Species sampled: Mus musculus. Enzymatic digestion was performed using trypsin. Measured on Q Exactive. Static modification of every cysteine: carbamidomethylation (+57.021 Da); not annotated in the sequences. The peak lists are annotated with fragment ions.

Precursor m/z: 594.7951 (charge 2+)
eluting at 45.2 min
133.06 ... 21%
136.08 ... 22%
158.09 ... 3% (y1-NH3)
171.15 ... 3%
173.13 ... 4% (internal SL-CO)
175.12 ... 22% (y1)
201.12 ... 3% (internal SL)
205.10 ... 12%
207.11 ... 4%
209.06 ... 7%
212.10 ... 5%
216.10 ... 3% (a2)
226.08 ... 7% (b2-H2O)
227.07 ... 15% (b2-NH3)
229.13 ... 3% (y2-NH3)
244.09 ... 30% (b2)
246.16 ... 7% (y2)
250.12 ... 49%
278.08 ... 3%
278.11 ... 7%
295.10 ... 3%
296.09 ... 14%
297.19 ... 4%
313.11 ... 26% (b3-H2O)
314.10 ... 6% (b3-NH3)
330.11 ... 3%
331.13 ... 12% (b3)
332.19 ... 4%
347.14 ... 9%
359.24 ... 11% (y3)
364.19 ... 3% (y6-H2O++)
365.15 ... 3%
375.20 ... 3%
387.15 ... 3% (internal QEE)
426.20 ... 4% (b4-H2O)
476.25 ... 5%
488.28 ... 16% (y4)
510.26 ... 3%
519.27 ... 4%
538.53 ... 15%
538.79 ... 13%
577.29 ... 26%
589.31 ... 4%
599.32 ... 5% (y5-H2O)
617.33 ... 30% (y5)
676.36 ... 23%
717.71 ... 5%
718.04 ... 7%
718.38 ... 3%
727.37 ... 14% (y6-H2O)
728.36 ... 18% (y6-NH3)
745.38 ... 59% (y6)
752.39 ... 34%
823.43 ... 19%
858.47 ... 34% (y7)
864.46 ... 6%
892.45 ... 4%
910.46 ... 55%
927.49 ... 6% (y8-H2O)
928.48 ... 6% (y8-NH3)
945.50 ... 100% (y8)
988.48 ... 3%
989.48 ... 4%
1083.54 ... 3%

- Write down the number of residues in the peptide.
  10 residues in total.

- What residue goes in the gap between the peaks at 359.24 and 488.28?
  Gap: 129.04 | Match: glutamate (E) | Residue mass: 129.04

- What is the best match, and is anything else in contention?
  DQSLQEELAR, 0.99

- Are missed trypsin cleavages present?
  Count: 0.

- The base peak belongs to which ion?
  The peak at m/z 945.50 is assigned to y8, which represents the last 8 residues (SLQEELAR), charge 1+.

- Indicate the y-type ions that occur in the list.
  y1, y2, y3, y4, y5, y6, y7 and y8.